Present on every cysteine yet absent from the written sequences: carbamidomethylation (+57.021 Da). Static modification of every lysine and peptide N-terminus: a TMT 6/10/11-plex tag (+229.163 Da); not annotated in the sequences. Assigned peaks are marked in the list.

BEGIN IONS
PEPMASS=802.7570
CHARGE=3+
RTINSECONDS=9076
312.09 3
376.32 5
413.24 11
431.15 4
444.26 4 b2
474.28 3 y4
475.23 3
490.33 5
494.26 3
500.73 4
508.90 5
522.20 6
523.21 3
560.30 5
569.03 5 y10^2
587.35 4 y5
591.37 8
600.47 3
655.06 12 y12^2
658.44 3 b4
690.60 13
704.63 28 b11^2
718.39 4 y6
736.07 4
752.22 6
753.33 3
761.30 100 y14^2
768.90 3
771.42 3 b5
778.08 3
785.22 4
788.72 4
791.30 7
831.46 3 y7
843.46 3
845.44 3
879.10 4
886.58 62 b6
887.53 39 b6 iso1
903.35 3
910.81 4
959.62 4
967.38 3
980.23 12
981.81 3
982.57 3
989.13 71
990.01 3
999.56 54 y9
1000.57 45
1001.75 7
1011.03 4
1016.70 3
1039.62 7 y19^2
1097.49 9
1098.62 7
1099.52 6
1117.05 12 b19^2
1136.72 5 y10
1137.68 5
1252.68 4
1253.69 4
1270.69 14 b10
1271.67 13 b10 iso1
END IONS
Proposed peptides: {"VDLTLDPDTAHPALMLSPDR": 0.99}
Calculated mass: 2405.2464 Da
Bond coverage: 13 of 19
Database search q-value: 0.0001
Protein match: E3 ubiquitin-protein ligase TRIM41 (TRIM41, Q8WV44)
Protein's organism: Homo sapiens
Observed mass: 2405.249 Da
Residues the ladder does not order: L3-T4, P7-D8, T9-A10, P12-A13, S17-D19

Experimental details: Species sampled: Homo sapiens. Recorded for this sample: run type: fraction series; strain: Jurkat; material: cells; health: T-cell acute lymphoblastic leukemia cell line; time: 4 hours; tmt channels: vehicle (DMSO) x3, ALV1 1 µM, ALV2 1 µM; fraction: 8. Enzymatic digestion was performed using trypsin. Which instrument and fragmentation? Orbitrap Fusion Lumos and CID. Fragment tolerance: 0.5 m/z.